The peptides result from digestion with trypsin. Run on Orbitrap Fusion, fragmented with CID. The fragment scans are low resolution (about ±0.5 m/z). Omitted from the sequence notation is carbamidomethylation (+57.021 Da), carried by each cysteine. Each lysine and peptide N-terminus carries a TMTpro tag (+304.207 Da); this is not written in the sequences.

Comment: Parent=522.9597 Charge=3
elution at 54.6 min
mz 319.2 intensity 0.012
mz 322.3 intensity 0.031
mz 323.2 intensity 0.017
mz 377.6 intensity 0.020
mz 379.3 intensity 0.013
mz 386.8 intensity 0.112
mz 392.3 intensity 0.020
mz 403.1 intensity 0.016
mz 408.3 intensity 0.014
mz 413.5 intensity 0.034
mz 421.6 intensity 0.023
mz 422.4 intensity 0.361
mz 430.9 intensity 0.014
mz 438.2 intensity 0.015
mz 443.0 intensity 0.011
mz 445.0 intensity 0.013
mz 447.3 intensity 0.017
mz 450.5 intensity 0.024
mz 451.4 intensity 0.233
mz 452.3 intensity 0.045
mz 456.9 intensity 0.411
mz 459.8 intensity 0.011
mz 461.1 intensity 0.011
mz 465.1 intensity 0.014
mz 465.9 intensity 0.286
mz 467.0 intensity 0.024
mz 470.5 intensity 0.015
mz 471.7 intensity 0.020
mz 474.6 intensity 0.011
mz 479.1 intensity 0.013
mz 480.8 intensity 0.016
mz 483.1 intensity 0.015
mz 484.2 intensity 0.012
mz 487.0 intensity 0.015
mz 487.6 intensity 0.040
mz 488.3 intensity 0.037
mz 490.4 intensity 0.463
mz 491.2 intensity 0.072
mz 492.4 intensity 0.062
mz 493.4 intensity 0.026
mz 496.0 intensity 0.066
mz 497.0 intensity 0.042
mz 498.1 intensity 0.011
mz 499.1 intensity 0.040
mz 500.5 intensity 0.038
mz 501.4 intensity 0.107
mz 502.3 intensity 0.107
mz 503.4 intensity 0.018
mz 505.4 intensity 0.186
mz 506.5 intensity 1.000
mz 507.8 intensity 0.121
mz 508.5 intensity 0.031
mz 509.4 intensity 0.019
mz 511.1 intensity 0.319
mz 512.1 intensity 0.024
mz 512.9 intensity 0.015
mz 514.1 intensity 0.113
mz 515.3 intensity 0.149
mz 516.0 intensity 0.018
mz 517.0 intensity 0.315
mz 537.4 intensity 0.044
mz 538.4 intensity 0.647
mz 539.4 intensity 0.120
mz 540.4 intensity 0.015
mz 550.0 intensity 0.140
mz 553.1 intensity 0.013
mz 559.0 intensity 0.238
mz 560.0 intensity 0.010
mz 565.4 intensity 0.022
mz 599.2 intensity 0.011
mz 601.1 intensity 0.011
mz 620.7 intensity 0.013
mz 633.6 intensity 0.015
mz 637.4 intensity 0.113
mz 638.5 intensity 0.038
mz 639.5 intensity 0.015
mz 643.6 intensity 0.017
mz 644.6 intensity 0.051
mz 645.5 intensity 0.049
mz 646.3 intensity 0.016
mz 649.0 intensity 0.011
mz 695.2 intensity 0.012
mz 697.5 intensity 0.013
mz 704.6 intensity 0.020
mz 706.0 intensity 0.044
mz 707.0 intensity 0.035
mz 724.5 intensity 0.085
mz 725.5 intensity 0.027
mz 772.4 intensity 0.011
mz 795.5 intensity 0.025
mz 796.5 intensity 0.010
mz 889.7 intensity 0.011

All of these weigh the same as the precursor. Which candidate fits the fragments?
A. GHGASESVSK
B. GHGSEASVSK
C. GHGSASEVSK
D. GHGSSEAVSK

B (GHGSEASVSK). In terms of matched b and y ions, the counts are 12 for A, 16 for B, 11 for C and 11 for D.

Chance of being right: 0.99
Peaks accounted for:
mz,ion
386.8,b5²⁺
422.4,b6²⁺
451.4,y1
452.3,y1 M+1
456.9,b7-H2O²⁺
465.9,b7²⁺
506.5,y7²⁺
515.3,b8²⁺
517.0,precursor-H2O³⁺
538.4,y2
539.4,y2 M+1
550.0,b9-H2O²⁺
559.0,b9²⁺
637.4,y3
638.5,y3 M+1
724.5,y4
725.5,y4 M+1
795.5,y5
796.5,y5 M+1